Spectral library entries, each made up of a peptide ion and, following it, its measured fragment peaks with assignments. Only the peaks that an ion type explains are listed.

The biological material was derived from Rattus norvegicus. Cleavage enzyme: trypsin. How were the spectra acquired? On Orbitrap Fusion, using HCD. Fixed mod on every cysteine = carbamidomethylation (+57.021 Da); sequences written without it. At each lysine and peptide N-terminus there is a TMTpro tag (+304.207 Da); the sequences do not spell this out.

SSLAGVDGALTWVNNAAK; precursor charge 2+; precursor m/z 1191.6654
159.09   139 (immonium W)
305.21   552 (tag ion)
392.25   318 (b1+)
451.32   999 (y1+)
479.28   302 (b2+)
522.36   426 (y2+)
564.37   144 (a3+)
592.36   327 (b3+)
593.39   236 (y3+)
663.40   357 (b4+)
707.44   178 (y4+)
720.42   307 (b5+)
791.49   115 (a6+)
819.49   202 (b6+)
821.48   319 (y5+)
920.55   165 (y6+)
934.52   328 (b7+)
991.54   109 (b8+)
1062.57   240 (b9+)
1106.63   120 (y7+)
1175.66   143 (b10+)
1207.67   120 (y8+)
1258.69   172 (b11-H2O+)
1276.70   112 (b11+)
ID confidence: firm, 99%

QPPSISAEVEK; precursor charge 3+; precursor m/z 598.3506
159.08   116 (internal SA)
173.09   27 (internal AE-CO)
183.11   63 (internal SI-H2O)
185.09   13 (internal PS)
201.09   49 (internal AE)
201.12   77 (internal SI)
229.12   23 (internal EV)
264.13   72 (internal PPS-H2O)
282.15   70 (internal PPS)
288.12   48 (internal SAE)
305.21   94 (tag ion)
395.23   30 (internal PPSI)
405.28   72 (a1+)
433.27   999 (b1+)
451.32   280 (y1+)
482.26   33 (internal PPSIS)
530.33   23 (b2+)
553.30   21 (internal PPSISA)
562.35   51 (y2-H2O+)
580.36   266 (y2+)
679.43   118 (y3+)
686.42   11 (a4+)
696.40   102 (b4-H2O+)
714.41   168 (b4+)
790.46   27 (y4-H2O+)
808.47   37 (y4+)
827.50   38 (b5+)
896.51   25 (b6-H2O+)
914.53   13 (b6+)
ID confidence: firm, 99%